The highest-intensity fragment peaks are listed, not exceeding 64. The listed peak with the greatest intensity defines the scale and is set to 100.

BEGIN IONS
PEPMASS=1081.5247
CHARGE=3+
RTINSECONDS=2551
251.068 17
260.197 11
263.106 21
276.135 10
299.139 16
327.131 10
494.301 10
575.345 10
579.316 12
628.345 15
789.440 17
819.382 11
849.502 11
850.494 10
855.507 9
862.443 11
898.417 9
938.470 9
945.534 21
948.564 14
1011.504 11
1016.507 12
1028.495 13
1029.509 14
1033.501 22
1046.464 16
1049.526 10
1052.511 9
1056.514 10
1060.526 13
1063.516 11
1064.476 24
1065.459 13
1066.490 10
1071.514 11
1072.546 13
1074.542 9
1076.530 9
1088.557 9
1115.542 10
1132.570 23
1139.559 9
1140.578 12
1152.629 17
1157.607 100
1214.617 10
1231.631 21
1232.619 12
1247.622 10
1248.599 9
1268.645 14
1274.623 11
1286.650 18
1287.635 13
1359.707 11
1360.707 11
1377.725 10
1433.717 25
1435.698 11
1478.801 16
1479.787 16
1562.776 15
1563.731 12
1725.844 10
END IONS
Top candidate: TGAFKIEDGNVVGAGTYEFEPDGVDVDLSLK
How sure: 0.99
Formula: C144H220N34O51
Monoisotopic mass: 3241.5667 Da
Intensity explained: 44%
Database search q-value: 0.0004
What each peak is: y2 at 260.20; y5 at 575.35; y7 at 789.44; y9 at 945.53; y11 at 1157.61; y11++ at 579.32; y12 at 1286.65; y13 at 1433.72; y14 at 1562.78; y15 at 1725.84; y24++ at 1248.60; b8 at 862.44; b10 at 1033.50; b11 at 1132.57; b12 at 1231.63; b14 at 1359.71; y11-NH3 at 1140.58; y12-H2O at 1268.65; b11-NH3 at 1115.54; b12-NH3 at 1214.62; int(GAF) at 276.14; b14 M+1 at 1360.71

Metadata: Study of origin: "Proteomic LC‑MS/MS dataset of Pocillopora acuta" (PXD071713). The origin of the sample is Pocillopora acuta. Sample conditions: material: whole larvae (pool of 10); time: planula larva. Digestion was done with trypsin. Recorded with HCD fragmentation (instrument: Q Exactive HF).